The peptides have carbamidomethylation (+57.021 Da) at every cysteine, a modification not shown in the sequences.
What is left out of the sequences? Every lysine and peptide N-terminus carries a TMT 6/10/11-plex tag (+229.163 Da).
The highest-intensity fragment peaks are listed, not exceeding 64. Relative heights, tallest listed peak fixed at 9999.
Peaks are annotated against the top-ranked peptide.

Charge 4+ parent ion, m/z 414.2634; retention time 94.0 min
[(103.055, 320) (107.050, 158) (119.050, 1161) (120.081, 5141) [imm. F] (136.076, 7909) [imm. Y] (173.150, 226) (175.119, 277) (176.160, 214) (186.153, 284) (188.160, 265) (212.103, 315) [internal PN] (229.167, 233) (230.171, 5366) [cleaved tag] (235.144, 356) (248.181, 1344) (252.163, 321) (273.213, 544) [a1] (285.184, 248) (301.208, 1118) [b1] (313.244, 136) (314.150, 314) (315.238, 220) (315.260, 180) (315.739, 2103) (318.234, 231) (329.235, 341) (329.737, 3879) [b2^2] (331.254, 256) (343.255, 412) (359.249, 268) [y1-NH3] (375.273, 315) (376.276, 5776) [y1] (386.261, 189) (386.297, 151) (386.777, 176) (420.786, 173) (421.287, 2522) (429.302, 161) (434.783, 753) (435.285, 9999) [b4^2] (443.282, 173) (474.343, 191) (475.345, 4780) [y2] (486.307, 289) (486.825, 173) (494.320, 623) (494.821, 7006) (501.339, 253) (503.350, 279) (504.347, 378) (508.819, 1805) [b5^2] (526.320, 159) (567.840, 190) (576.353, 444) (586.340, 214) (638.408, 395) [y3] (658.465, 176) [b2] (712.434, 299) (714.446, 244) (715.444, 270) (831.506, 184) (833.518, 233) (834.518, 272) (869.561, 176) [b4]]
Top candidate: AKPNFYVK (prob. 99%)
Chemical formula: C71[13C]12H131N14[15N]3O17
Calculated monoisotopic mass: 1653.0222 Da
Error: +1.4 ppm
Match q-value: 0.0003
From protein: Multifunctional fusion protein (rbcS, Q4G3F3)
Residues: 74-81
Organism: Emiliania huxleyi
Observed mass: 1653.024 Da
Order not fixed by the main ion series: P3-N4

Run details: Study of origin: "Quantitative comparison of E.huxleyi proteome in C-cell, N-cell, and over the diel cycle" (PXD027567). The sample was taken from Emiliania huxleyi. Proteins were cut into peptides with trypsin. Instrument: Q Exactive HF, HCD.